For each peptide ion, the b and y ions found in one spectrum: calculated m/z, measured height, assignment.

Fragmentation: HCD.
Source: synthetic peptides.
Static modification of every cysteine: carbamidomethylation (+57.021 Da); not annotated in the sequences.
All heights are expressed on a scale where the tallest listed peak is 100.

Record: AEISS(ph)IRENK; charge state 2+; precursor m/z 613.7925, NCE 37
    147.113 , 10 y1
    201.087 , 100 b2
    261.156 , 9 y2
    314.171 , 4 b3
    390.198 , 3 y3
    546.299 , 14 y4
    659.383 , 18 y5
    826.382 , 3 y6
    913.414 , 2 y7
    1026.498 , 2 y8

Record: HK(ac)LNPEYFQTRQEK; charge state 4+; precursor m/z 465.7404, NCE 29
    147.113 , 46 y1
    268.153 , 11 b4^2
    276.155 , 23 y2
    308.172 , 65 b2
    316.679 , 2 b5^2
    395.214 , 16 y6^2
    421.256 , 15 b3
    442.554 , 55 y10^3
    468.749 , 25 y7^2
    518.263 , 9 y12^3
    535.299 , 86 b4
    550.280 , 100 y8^2
    560.315 , 3 y4
    614.801 , 33 y9^2
    661.363 , 14 y5
    663.328 , 29 y10^2
    761.394 , 3 b6
    789.421 , 21 y6
    936.490 , 7 y7

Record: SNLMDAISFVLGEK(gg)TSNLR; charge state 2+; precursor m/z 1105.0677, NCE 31
    175.119 , 9 y1
    202.082 , 20 b2
    315.166 , 37 b3
    446.207 , 10 b4
    561.234 , 11 b5
    590.326 , 18 y5
    632.271 , 45 b6
    745.355 , 14 b7
    832.464 , 23 y6
    961.506 , 21 y7
    1018.528 , 100 y8
    1131.612 , 71 y9
    1230.680 , 52 y10
    1377.749 , 32 y11
    1464.781 , 96 y12
    1577.865 , 19 y13
    1648.902 , 12 y14

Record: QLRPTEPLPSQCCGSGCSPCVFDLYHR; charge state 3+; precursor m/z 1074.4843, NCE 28
    175.119 , 34 y1
    312.178 , 16 y2
    398.251 , 16 b3
    475.241 , 23 y3
    588.325 , 30 y4
    603.790 , 30 y9^2
    703.352 , 35 y5
    704.356 , 14 b12^2
    725.394 , 30 b6
    827.859 , 12 y14^2
    850.421 , 34 y6
    907.874 , 10 y15^2
    935.531 , 100 b8
    949.489 , 19 y7
    1143.961 , 47 y19^2
    1206.572 , 69 y9
    1247.674 , 27 b11
    1293.604 , 28 y10
    1510.657 , 16 y12
    1814.741 , 12 y15

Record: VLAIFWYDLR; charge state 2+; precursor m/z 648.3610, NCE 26
    175.119 , 8 y1
    213.160 , 45 b2
    284.197 , 53 b3
    288.203 , 18 y2
    397.281 , 9 b4
    403.230 , 7 y3
    450.224 , 6 y6^2
    544.349 , 6 b5
    566.293 , 17 y4
    752.373 , 51 y5
    899.441 , 100 y6
    1012.525 , 32 y7
    1083.562 , 78 y8

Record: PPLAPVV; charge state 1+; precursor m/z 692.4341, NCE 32
    195.113 , 5 b2
    217.155 , 2 y2
    308.197 , 24 b3
    314.207 , 26 y3
    379.234 , 100 b4
    385.245 , 10 y4
    476.287 , 6 b5
    575.355 , 11 b6
    595.381 , 10 y6

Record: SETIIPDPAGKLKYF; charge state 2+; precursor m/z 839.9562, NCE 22
    217.082 , 3 b2
    318.130 , 15 b3
    329.150 , 8 y2
    431.214 , 60 b4
    457.245 , 4 y3
    462.271 , 1 y8^2
    544.298 , 44 b5
    568.311 , 10 y10^2
    570.329 , 2 y4
    611.838 , 1 b12^2
    624.853 , 9 y11^2
    675.885 , 15 b13^2
    681.395 , 4 y12^2
    731.919 , 8 y13^2
    755.445 , 2 y6
    756.377 , 5 b7
    757.417 , 33 b14^2
    923.535 , 27 y8
    1038.562 , 2 y9
    1135.615 , 100 y10
    1222.668 , 7 b12
    1248.699 , 10 y11
    1350.763 , 6 b13
    1361.783 , 1 y12